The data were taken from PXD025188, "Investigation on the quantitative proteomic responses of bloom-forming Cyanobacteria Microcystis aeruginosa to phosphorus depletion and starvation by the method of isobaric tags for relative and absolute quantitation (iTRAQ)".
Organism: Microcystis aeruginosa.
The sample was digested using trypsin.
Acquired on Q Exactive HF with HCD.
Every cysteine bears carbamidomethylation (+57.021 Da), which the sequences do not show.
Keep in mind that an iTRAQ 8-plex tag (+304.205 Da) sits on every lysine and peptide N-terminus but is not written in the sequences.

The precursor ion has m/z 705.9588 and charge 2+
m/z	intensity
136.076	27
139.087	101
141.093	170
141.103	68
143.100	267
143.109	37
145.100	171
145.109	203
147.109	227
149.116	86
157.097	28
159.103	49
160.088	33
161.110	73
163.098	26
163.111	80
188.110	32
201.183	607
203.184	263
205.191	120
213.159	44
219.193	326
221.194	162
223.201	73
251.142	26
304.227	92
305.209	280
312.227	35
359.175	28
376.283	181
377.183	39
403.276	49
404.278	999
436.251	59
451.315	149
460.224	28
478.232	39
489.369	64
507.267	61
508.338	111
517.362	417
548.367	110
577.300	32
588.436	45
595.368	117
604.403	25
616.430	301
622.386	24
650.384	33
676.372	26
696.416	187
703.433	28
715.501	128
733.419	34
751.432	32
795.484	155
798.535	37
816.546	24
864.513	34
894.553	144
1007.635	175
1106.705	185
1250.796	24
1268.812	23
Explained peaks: 451.32 y1 +K, 508.34 y2 +G, 595.37 y3 +S, 696.42 y4 +T, 795.48 y5 +V, 894.55 y6 +V, 1007.64 y7 +I, 404.28 b1 +V, 517.36 b2 +I, 616.43 b3 +V, 715.50 b4 +V, 816.55 b5 +T, 798.54 b5-H2O, 376.28 a1, 489.37 a2, 588.44 a3, 213.16 int IV, 312.23 int IVV, 305.21 tag ion
Assignment: VIVVTSGK (99%)
Theoretical neutral mass: 1409.9067 Da | Explained intensity: 46% | Bonds covered: 7 of 7 | Source protein: Septum site-determining protein MinD (minD, B0JPY3) | Protein positions: 4-11 | Taxon: Microcystis aeruginosa | Order not fixed by the main ion series: none